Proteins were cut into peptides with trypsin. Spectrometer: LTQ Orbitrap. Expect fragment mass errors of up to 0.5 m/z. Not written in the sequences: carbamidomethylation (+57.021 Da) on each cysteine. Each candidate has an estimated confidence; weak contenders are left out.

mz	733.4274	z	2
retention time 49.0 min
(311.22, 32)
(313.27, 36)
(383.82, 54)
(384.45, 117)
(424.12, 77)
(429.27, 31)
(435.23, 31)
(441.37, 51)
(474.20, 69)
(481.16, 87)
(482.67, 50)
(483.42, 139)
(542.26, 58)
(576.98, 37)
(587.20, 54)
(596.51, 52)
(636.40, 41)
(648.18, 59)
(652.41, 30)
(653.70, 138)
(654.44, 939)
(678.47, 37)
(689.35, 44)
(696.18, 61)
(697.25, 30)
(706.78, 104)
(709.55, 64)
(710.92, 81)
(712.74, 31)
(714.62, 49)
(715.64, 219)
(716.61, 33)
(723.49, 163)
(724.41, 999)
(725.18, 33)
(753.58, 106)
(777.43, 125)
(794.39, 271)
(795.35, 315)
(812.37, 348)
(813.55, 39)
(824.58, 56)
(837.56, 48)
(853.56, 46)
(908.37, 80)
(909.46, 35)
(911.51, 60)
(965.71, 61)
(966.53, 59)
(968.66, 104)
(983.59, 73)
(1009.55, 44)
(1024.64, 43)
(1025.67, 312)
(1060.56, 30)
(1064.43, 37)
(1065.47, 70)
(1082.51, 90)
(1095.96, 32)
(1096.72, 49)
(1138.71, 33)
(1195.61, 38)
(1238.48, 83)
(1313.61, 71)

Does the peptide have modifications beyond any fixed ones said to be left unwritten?
The answer is yes: a heavy SILAC label on K16.

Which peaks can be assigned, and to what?
654.44 y6; 753.58 y7 +V; 824.58 y8 +A; 911.51 y9 +S; 968.66 y10 +G; 1025.67 y11 +G; 1138.71 y12 +I; 441.37 b5; 812.37 b10; 1313.61 b15; 636.40 y6-H2O; 311.22 b4-NH3; 481.16 b6-NH3; 794.39 b10-H2O; 795.35 b10-NH3; 724.41 parent-H2O++; 813.55 b10 iso1

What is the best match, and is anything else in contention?
GNVGIGGSAVPPPPIK(+6)
Chance of being right: 99%
Alternative assignments: none in contention

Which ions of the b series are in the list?
b5, b10 and b15.

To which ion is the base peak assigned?
The peak at m/z 724.41 belongs to parent-H2O++, i.e. the whole peptide after loss of water.

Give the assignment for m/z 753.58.
Peak m/z 753.58 -> y7: the last 7 residues (VPPPPIK), charge 1+.